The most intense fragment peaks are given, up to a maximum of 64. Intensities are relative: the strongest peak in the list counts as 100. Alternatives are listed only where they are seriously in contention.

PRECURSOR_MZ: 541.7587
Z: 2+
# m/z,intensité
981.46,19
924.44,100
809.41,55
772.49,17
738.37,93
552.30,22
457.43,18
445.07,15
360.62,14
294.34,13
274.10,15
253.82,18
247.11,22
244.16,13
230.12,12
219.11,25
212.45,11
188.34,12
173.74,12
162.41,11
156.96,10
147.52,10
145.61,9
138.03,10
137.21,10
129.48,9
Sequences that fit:
- TGDASSFLER: 90%
Mods: none
Formula: C45H71N13O18
Share of listed intensity explained: 49%
Backbone bonds with an ion: 4 of 9
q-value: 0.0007
Measured neutral mass: 1081.503 Da
Fragment annotation:
924.44,y8
738.37,y6
809.41,y7
981.46,y9
274.10,b3

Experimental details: The sample under study is from Arabidopsis thaliana. Co-immunoprecipitation with anti-YFP beads coupled to shotgun proteomics was used to identify proteins bound to the plastid protein MKIP1 in Arabidopsis lines expressing MKIP1-YFP, with untransformed wild-type (Col-0) plants as controls. Three independent experiments with multiple replicate plants were analysed separately. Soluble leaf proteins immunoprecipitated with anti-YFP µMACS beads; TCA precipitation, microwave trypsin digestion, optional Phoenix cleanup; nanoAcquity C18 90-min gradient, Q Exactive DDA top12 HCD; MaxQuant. Proteolysis: trypsin. MS used: Q Exactive. Fragment m/z values are singly charged equivalents where a charge could be assigned, and as recorded otherwise.